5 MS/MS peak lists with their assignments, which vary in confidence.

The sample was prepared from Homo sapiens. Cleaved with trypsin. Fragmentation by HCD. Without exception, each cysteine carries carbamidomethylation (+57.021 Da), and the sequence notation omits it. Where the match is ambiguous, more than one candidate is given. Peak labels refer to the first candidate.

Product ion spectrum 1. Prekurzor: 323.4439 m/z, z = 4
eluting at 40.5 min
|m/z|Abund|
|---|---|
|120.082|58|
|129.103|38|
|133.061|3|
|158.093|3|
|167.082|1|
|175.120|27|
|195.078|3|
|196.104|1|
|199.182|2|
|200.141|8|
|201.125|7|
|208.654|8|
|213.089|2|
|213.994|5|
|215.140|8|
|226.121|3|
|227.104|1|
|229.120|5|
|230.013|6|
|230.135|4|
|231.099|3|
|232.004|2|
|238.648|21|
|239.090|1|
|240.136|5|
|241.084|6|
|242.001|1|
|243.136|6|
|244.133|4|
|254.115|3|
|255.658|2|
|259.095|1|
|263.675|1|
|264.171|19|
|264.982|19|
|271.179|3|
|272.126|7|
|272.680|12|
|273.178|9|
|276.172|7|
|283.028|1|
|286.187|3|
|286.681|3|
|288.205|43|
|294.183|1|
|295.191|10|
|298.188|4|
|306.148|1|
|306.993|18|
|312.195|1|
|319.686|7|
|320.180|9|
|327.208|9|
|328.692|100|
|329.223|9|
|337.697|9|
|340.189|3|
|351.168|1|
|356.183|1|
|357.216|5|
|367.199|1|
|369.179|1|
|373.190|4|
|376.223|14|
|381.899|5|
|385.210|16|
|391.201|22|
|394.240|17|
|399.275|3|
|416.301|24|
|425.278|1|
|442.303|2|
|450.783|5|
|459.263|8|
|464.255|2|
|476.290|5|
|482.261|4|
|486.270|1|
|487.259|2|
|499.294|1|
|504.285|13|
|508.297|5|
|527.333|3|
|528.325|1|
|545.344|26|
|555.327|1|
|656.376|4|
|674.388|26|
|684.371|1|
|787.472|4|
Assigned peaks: 120.082 -> immonium F, 158.093 -> y1-NH3, 175.120 -> y1, 196.104 -> b3²⁺, 200.141 -> y3-NH3²⁺, 201.125 -> int(DL-CO), 208.654 -> y3²⁺, 215.140 -> int(IE-CO), 229.120 -> int(DL), 231.099 -> int(EE-CO), 241.084 -> int(EE-H2O), 243.136 -> int(IE), 244.133 -> b4-NH3²⁺, 259.095 -> int(EE), 264.171 -> y4-H2O²⁺, 271.179 -> y2-NH3, 273.178 -> y4²⁺, 276.172 -> b2, 288.205 -> y2, 328.692 -> y5-H2O²⁺, 337.697 -> y5²⁺, 357.216 -> int(KDL), 373.190 -> b3-H2O, 381.899 -> y9³⁺, 391.201 -> b3, 394.240 -> y6²⁺, 399.275 -> y3-NH3, 416.301 -> y3, 450.783 -> y7²⁺, 476.290 -> a4, 486.270 -> b4-H2O, 487.259 -> b4-NH3, 499.294 -> y8-H2O²⁺, 504.285 -> b4, 508.297 -> y8²⁺, 527.333 -> y4-H2O, 545.344 -> y4, 656.376 -> y5-H2O, 674.388 -> y5, 787.472 -> y6
Interpretation: FKDLIEEKLR
Estimated confidence: very strong
Close rivals: nothing close
Elemental formula: C59H99N15O17; Calculated mass: 1289.7343 Da; Precursor error: +9.4 ppm; Protein match: 4'-phosphopantetheine phosphatase (PANK4, Q9NVE7); Residues: 130-139; Neutral mass: 1289.746 Da

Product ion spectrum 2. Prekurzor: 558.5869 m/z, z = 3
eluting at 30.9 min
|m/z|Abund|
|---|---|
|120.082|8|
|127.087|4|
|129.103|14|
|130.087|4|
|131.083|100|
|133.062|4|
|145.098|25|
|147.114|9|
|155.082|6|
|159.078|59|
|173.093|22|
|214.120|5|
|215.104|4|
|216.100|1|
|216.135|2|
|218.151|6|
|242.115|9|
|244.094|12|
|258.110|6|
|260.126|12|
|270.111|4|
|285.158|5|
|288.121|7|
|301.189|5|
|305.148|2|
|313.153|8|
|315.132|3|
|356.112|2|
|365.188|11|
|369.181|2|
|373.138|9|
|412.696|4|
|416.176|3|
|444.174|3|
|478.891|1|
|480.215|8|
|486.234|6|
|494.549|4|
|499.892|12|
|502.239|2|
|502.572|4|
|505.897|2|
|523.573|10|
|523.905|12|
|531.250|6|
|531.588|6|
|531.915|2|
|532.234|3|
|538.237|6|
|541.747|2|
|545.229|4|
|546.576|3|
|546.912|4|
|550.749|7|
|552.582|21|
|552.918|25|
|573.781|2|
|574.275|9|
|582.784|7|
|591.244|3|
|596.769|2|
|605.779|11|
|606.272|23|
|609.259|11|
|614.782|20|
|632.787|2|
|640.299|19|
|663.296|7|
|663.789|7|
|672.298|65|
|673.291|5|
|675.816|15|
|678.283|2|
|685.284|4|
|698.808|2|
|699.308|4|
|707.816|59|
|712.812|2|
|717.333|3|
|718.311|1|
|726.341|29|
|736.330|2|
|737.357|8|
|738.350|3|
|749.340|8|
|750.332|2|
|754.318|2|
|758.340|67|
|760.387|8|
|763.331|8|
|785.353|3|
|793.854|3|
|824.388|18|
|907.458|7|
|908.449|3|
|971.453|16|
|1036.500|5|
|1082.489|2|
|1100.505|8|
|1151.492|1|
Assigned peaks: 120.082 -> immonium F, 129.103 -> y1-H2O, 130.087 -> y1-NH3, 131.083 -> a2, 145.098 -> int(AT-CO), 147.114 -> y1, 155.082 -> int(AT-H2O), 159.078 -> b2, 173.093 -> int(AT), 216.100 -> int(DQ-CO), 216.135 -> int(SK), 218.151 -> y2, 242.115 -> b3-H2O, 244.094 -> int(DQ), 258.110 -> int(QE), 260.126 -> b3, 270.111 -> int(TAD-H2O), 288.121 -> int(TAD), 301.189 -> y3-CH4SO, 313.153 -> b4-H2O, 315.132 -> int(ADQ), 365.188 -> y3, 369.181 -> y6²⁺, 373.138 -> int(DQE), 412.696 -> y7²⁺, 444.174 -> int(ADQE), 480.215 -> y4, 486.234 -> y8²⁺, 505.897 -> y13³⁺, 541.747 -> y9-H2O²⁺, 550.749 -> y9²⁺, 552.582 -> p-H2O³⁺, 552.918 -> p-H2O³⁺+i, 582.784 -> y10-CH4SO²⁺, 591.244 -> y5-H2O, 605.779 -> y10-H2O²⁺, 606.272 -> y10-NH3²⁺, 609.259 -> y5, 614.782 -> y10²⁺, 640.299 -> y11-CH4SO²⁺, 663.296 -> y11-H2O²⁺, 663.789 -> y11-NH3²⁺, 672.298 -> y11²⁺, 675.816 -> y12-CH4SO²⁺, 685.284 -> b7-H2O, 698.808 -> y12-H2O²⁺, 699.308 -> y12-NH3²⁺, 707.816 -> y12²⁺, 726.341 -> y13-CH4SO²⁺, 737.357 -> y6, 749.340 -> y13-H2O²⁺, 758.340 -> y13²⁺, 760.387 -> y7-CH4SO, 785.353 -> y14-NH3²⁺, 793.854 -> y14²⁺, 824.388 -> y7, 907.458 -> y8-CH4SO, 971.453 -> y8, 1036.500 -> y9-CH4SO, 1082.489 -> y9-H2O, 1100.505 -> y9
Interpretation: SATADQEFSKEDM[Oxidation]AK
Estimated confidence: very strong
Close rivals: nothing close
Elemental formula: C68H108N18O29S; Calculated mass: 1672.7250 Da; Precursor error: +8.3 ppm; Protein match: 4'-phosphopantetheine phosphatase (PANK4, Q9NVE7); Residues: 279-293; Neutral mass: 1672.739 Da

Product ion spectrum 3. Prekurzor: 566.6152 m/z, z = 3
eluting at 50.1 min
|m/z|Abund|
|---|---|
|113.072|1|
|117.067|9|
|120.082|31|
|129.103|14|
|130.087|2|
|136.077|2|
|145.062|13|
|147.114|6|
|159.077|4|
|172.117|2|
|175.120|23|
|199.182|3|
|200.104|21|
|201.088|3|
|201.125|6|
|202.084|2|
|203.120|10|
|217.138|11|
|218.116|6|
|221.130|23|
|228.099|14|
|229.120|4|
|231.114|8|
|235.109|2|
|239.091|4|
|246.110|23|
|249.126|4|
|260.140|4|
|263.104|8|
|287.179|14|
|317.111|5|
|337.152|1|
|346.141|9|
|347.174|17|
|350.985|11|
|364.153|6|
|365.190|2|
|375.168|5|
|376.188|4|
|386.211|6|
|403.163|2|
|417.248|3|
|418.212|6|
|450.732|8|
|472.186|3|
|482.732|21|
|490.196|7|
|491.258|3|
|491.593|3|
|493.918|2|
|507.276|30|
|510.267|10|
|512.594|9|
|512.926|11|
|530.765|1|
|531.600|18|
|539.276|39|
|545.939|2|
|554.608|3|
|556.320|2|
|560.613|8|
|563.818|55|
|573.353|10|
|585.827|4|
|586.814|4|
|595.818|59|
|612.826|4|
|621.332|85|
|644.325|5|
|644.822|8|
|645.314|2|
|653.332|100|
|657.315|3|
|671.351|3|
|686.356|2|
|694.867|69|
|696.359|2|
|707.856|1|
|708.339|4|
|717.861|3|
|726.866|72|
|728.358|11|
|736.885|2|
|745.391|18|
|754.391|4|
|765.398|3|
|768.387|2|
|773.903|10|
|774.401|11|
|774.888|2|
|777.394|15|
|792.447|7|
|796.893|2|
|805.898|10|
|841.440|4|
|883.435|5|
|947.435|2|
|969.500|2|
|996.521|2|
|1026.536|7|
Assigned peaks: 117.067 -> a2, 120.082 -> immonium F, 145.062 -> b2, 159.077 -> int(GT), 175.120 -> y1, 201.125 -> int(DL-CO), 218.116 -> a3, 221.130 -> int(TF-CO), 228.099 -> b3-H2O, 229.120 -> int(DL), 231.114 -> int(TF-H2O), 235.109 -> int(FD-CO), 246.110 -> b3, 249.126 -> int(TF), 263.104 -> int(FD), 287.179 -> y4²⁺, 346.141 -> int(TFD-H2O), 364.153 -> int(TFD), 375.168 -> b4-H2O, 376.188 -> int(FDL), 386.211 -> y6-CH4SO²⁺, 417.248 -> y3, 418.212 -> y6²⁺, 450.732 -> y7-CH4SO²⁺, 482.732 -> y7²⁺, 490.196 -> b5-H2O, 507.276 -> y8-CH4SO²⁺, 530.765 -> y8-NH3²⁺, 539.276 -> y8²⁺, 556.320 -> y4-NH3, 560.613 -> p-H2O³⁺, 563.818 -> y9-CH4SO²⁺, 573.353 -> y4, 586.814 -> y9-H2O²⁺, 595.818 -> y9²⁺, 621.332 -> y10-CH4SO²⁺, 644.325 -> y10-H2O²⁺, 644.822 -> y10-NH3²⁺, 653.332 -> y10²⁺, 671.351 -> y5-NH3, 694.867 -> y11-CH4SO²⁺, 717.861 -> y11-H2O²⁺, 726.866 -> y11²⁺, 745.391 -> y12-CH4SO²⁺, 768.387 -> y12-H2O²⁺, 773.903 -> y13-CH4SO²⁺, 774.401 -> y13-CH4SO²⁺+i, 777.394 -> y12²⁺, 796.893 -> y13-H2O²⁺, 805.898 -> y13²⁺, 947.435 -> y7-NH3
Interpretation: SGTFDLLEM[Oxidation]DRLER
Estimated confidence: very strong
Close rivals: nothing close
Elemental formula: C71H116N20O26S; Calculated mass: 1696.8090 Da; Precursor error: +8.7 ppm; Protein match: 4'-phosphopantetheine phosphatase (PANK4, Q9NVE7); Residues: 404-417; Neutral mass: 1696.824 Da

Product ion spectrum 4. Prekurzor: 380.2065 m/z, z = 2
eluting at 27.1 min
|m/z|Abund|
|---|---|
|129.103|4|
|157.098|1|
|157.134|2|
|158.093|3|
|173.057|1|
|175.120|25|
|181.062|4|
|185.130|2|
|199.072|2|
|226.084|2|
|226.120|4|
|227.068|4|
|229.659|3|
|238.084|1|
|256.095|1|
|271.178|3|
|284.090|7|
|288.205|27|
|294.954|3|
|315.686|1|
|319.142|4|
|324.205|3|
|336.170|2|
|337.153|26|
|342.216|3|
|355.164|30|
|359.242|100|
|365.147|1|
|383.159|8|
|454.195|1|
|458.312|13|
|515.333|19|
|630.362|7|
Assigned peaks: 129.103 -> int(GV-CO), 157.098 -> int(GV), 157.134 -> int(AL-CO), 158.093 -> y1-NH3, 173.057 -> int(N[Deamidated]G), 175.120 -> y1, 185.130 -> int(AL), 227.068 -> b2-H2O, 229.659 -> y4²⁺, 271.178 -> y2-NH3, 284.090 -> b3-H2O, 288.205 -> y2, 315.686 -> y6²⁺, 342.216 -> y3-NH3, 359.242 -> y3, 383.159 -> b4-H2O, 454.195 -> b5-H2O, 458.312 -> y4, 515.333 -> y5, 630.362 -> y6
Interpretation: EN[Deamidated]GVALR
Estimated confidence: weak
Close rivals: EDGVALR - very weak
Neutral mass: 758.398 Da

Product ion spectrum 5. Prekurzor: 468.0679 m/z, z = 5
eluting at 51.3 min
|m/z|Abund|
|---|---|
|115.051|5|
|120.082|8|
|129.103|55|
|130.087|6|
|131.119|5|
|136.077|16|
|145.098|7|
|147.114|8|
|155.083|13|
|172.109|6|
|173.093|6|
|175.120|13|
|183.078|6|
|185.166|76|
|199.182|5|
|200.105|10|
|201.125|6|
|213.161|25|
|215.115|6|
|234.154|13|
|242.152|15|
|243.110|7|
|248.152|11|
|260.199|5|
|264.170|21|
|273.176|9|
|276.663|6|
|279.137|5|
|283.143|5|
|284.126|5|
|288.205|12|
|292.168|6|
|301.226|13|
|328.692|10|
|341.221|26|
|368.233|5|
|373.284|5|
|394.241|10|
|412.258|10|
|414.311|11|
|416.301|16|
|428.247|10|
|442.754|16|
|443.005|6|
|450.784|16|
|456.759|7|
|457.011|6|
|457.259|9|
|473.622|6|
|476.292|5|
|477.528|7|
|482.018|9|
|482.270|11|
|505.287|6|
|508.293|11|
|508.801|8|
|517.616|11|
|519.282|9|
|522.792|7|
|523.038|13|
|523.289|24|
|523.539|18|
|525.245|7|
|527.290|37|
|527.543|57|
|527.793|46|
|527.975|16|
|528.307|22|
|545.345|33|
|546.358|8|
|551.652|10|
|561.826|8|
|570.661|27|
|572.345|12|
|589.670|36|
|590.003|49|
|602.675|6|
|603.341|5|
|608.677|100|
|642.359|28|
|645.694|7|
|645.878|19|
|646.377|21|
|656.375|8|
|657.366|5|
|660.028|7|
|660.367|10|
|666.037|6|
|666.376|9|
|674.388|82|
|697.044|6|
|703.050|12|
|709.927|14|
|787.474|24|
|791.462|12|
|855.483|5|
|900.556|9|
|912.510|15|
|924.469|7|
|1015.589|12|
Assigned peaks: 115.051 -> int(GG), 120.082 -> immonium F, 136.077 -> immonium Y, 145.098 -> int(AT-CO), 155.083 -> int(AT-H2O), 172.109 -> int(QA-CO), 173.093 -> int(AT), 175.120 -> y1, 185.166 -> a2, 200.105 -> int(QA), 213.161 -> b2, 242.152 -> int(IQ), 243.110 -> int(GGGA), 264.170 -> y4-H2O²⁺, 273.176 -> y4²⁺, 288.205 -> y2, 292.168 -> int(YK), 328.692 -> y5-H2O²⁺, 341.221 -> b3, 394.241 -> y6²⁺, 412.258 -> b4, 416.301 -> y3, 450.784 -> y7²⁺, 473.622 -> y11³⁺, 508.293 -> y8²⁺, 527.975 -> y12³⁺, 528.307 -> y12³⁺+i, 545.345 -> y4, 551.652 -> y13³⁺, 570.661 -> y14³⁺, 572.345 -> y9²⁺, 589.670 -> y15³⁺, 590.003 -> y15³⁺+i, 608.677 -> y16³⁺, 642.359 -> y17³⁺, 645.878 -> y10²⁺, 646.377 -> y10²⁺+i, 656.375 -> y5-H2O, 657.366 -> y5-NH3, 666.037 -> y18³⁺, 666.376 -> y18³⁺+i, 674.388 -> y5, 709.927 -> y11²⁺, 787.474 -> y6, 791.462 -> y12²⁺, 855.483 -> y14²⁺, 900.556 -> y7, 912.510 -> y16²⁺, 1015.589 -> y8
Interpretation: VIQATGGGAYKFKDLIEEKLR
Estimated confidence: very strong
Close rivals: nothing close
Elemental formula: C106H174N28O31; Calculated mass: 2335.2900 Da; Precursor error: +5.6 ppm; Protein match: 4'-phosphopantetheine phosphatase (PANK4, Q9NVE7); Residues: 119-139; Neutral mass: 2335.303 Da